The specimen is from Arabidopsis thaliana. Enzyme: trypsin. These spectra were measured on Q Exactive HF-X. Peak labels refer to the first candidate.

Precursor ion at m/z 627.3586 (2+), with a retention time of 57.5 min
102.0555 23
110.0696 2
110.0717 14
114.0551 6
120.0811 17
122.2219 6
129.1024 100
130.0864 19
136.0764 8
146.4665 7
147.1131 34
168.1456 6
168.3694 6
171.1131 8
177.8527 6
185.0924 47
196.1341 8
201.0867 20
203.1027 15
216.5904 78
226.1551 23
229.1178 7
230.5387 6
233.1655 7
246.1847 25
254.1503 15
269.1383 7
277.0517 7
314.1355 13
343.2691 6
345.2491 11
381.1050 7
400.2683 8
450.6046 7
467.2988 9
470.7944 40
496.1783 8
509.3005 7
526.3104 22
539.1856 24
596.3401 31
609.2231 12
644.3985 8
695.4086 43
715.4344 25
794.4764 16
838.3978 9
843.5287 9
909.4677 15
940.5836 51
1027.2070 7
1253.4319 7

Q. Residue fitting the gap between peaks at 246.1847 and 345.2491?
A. The gap is 99.0644, which matches valine (V), residue mass 99.0684.

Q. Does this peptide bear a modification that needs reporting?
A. Yes, as follows: acetylation on the N-terminus.

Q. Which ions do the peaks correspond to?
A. 147.1131 (y1+ +K), 246.1847 (y2+ +V), 345.2491 (y3+ +V), 644.3985 (y6+ +AVE), 715.4344 (y7+ +A), 843.5287 (y8+ +K), 940.5836 (y9+ +P), 470.7944 (y9++), 114.0551 (b1+ +[Acetyl]-A), 185.0924 (b2+ +A), 314.1355 (b3+ +E), 909.4677 (b9+), 129.1024 (y1-H2O+), 130.0864 (y1-NH3+), 526.3104 (y10-H2O++), 467.2988 (internal-PKAAV), 596.3401 (internal-PKAAVE), 102.0555 (imm. E)

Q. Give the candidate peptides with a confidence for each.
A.
1. [Acetyl]-AAEPKAAVEVVK | 99%

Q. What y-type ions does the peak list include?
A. y1, y2, y3, y6, y7, y8 and y9.

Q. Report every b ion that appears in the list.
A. b1, b2, b3 and b9.

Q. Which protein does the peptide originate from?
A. Protein DSS1 HOMOLOG ON CHROMOSOME V (DSS1(V), Q9FL96), residues 2 to 13.

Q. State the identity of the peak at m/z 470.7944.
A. m/z 470.7944 represents y9++, namely the last 9 residues (PKAAVEVVK), charge 2+.